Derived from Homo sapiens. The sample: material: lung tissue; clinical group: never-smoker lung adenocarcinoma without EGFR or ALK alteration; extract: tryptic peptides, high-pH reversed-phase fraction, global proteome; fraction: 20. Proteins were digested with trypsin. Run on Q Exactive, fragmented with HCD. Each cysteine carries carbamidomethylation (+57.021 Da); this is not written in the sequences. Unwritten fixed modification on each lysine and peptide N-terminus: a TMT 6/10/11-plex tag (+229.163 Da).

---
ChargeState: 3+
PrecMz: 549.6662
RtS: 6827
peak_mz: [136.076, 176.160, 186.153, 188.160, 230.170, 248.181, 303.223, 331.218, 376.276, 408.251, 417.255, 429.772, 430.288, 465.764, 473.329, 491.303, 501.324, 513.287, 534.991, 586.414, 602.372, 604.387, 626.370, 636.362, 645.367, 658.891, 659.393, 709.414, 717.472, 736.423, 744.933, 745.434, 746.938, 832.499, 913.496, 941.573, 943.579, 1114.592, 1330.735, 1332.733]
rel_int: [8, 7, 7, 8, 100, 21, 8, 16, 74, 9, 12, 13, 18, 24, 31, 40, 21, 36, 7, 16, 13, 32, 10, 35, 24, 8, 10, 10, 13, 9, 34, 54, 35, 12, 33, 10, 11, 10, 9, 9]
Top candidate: TVATGRDIIDK (very high)
Mods: only the fixed ones
Formula: C66[13C]8H129N17[15N]2O22
Monoisotopic mass: 1645.9769 Da
Precursor mass error: -0.1 ppm
Backbone bonds with an ion: 10 of 10
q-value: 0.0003
Precursor neutral mass: 1645.977 Da
Stretches of unproven order: none
Marked peaks: 230.170 -> cleaved tag, 376.276 -> y1, 491.303 -> y2, 636.362 -> b10++, 913.496 -> b7-NH3, 604.387 -> y3, 473.329 -> a3, 465.764 -> b7++, 501.324 -> b3, 430.288 -> b2, 331.218 -> b1, 602.372 -> b4, 717.472 -> y4, 832.499 -> y5, 659.393 -> b5, 408.251 -> b6++, 658.891 -> y10++, 303.223 -> a1